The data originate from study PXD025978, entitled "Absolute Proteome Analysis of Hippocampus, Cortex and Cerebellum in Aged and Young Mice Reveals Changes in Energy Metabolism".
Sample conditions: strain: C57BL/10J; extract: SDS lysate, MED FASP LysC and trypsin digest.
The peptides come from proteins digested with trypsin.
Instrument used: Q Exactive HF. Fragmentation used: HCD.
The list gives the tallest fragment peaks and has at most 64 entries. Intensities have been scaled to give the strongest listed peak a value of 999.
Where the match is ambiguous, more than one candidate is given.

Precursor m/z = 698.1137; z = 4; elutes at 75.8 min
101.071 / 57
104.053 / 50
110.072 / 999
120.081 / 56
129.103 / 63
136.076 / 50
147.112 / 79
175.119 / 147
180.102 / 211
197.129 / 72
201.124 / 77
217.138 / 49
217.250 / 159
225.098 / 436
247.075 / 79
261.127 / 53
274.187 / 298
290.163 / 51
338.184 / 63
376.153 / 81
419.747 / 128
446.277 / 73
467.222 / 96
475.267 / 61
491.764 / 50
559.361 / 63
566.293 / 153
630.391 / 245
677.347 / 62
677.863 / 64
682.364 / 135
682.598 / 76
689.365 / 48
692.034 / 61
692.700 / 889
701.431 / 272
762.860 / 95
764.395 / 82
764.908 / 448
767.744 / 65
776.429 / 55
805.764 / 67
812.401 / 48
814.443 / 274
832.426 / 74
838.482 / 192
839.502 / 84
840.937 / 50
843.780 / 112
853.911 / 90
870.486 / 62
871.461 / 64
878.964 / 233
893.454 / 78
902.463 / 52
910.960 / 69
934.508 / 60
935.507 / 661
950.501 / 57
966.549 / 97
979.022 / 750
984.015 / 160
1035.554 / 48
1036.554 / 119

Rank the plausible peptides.
LM[+15.9949]DLLDRHVEDGNVTVQHAALSALR (confidence 99%)

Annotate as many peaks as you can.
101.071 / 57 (Q immonium)
104.053 / 50 (M immonium)
110.072 / 999 (H immonium)
120.081 / 56 (unassigned)
129.103 / 63 (unassigned)
136.076 / 50 (unassigned)
147.112 / 79 (unassigned)
175.119 / 147 (y1)
180.102 / 211 (unassigned)
197.129 / 72 (b2-CH4SO)
201.124 / 77 (unassigned)
217.138 / 49 (unassigned)
217.250 / 159 (unassigned)
225.098 / 436 (unassigned)
247.075 / 79 (unassigned)
261.127 / 53 (b2)
274.187 / 298 (unassigned)
290.163 / 51 (unassigned)
338.184 / 63 (unassigned)
376.153 / 81 (b3)
419.747 / 128 (y8 2+)
446.277 / 73 (y4)
467.222 / 96 (unassigned)
475.267 / 61 (y9-NH3 2+)
491.764 / 50 (unassigned)
559.361 / 63 (y5)
566.293 / 153 (unassigned)
630.391 / 245 (y6)
677.347 / 62 (unassigned)
677.863 / 64 (unassigned)
682.364 / 135 (unassigned)
682.598 / 76 (unassigned)
689.365 / 48 (unassigned)
692.034 / 61 (unassigned)
692.700 / 889 (unassigned)
701.431 / 272 (y7)
762.860 / 95 (b13 2+)
764.395 / 82 (unassigned)
764.908 / 448 (unassigned)
767.744 / 65 (y21 3+)
776.429 / 55 (y15 2+)
805.764 / 67 (unassigned)
812.401 / 48 (b14 2+)
814.443 / 274 (unassigned)
832.426 / 74 (y16-NH3 2+)
838.482 / 192 (y8)
839.502 / 84 (unassigned)
840.937 / 50 (y16 2+)
843.780 / 112 (y23 3+)
853.911 / 90 (b15-H2O 2+)
870.486 / 62 (unassigned)
871.461 / 64 (unassigned)
878.964 / 233 (unassigned)
893.454 / 78 (unassigned)
902.463 / 52 (unassigned)
910.960 / 69 (unassigned)
934.508 / 60 (unassigned)
935.507 / 661 (unassigned)
950.501 / 57 (y18-NH3 2+)
966.549 / 97 (y9)
979.022 / 750 (unassigned)
984.015 / 160 (unassigned)
1035.554 / 48 (unassigned)
1036.554 / 119 (unassigned)

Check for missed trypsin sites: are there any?
Yes; the enzyme missed 1, after R7.

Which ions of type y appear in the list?
y1, y4, y5, y6, y7, y8, y9, y15, y16, y21 and y23.

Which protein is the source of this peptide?
Rap1 GTPase-GDP dissociation stimulator 1 (Rap1gds1, E9Q912), residues 362 to 386 (other genes whose proteins hold it: 1).

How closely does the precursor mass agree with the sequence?
With a calculated m/z of 698.1145, the error comes to -1.2 ppm.